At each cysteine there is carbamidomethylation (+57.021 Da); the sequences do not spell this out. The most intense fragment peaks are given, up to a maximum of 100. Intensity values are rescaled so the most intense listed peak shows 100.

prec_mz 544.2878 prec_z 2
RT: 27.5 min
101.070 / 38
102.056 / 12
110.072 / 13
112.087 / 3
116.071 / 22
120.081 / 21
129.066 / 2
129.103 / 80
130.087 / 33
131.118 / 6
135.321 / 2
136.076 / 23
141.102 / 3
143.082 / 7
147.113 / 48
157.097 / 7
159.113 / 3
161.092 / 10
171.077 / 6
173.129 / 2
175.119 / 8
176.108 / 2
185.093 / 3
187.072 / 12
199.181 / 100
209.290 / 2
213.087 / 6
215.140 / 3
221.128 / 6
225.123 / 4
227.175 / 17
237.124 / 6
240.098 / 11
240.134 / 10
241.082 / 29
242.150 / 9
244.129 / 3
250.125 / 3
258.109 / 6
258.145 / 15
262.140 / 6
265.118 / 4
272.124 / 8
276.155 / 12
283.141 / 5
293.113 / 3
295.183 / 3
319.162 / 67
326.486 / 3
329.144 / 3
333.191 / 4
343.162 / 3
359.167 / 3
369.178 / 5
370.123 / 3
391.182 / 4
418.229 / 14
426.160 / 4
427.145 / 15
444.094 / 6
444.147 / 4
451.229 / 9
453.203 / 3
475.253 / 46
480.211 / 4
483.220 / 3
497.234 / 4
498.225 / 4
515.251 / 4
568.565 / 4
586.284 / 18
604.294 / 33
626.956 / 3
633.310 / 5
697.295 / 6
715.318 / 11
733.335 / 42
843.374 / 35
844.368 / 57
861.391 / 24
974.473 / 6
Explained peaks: 147.113 = y1; 262.140 = y2; 319.162 = y3; 418.229 = y4; 475.253 = y5; 604.294 = y6; 733.335 = y7; 861.391 = y8; 974.473 = y9; 227.175 = b2; 129.103 = y1-18; 130.087 = y1-17; 244.129 = y2-18; 586.284 = y6-18; 715.318 = y7-18; 843.374 = y8-18; 844.368 = y8-17; 199.181 = a2; 157.097 = GV internal; 187.072 = EG internal; 240.098 = QE-18 internal; 242.150 = LQ internal; 258.109 = QE internal; 272.124 = VGD internal; 329.144 = GVGD internal; 343.162 = EGVG internal; 101.070 = Q immonium; 102.056 = E immonium
Peptide: LLQEEGVGDK, probability 99%
Chemical formula: C46H78N12O18
Calculated mass: 1086.5557 Da
Precursor error: +4.9 ppm
Matched intensity: 68%
Cleavages seen: 9 of 9
From protein: Polysaccharide biosynthesis protein CapD-like domain-containing protein (HMPREF9195_01927, A0AA87NP98)
Residues the ladder does not order: none

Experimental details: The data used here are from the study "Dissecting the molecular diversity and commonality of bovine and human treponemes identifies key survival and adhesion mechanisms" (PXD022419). Cell pellets lysed in SDS/DTT with heating and sonication, FASP digestion with trypsin, desalted; nanoLC on a 50 cm C18 column with a 90 min gradient; Q Exactive data-dependent top-10 HCD. Sample conditions: material: cell pellet. The proteins had been digested by trypsin. Mass spectrometer: Q Exactive.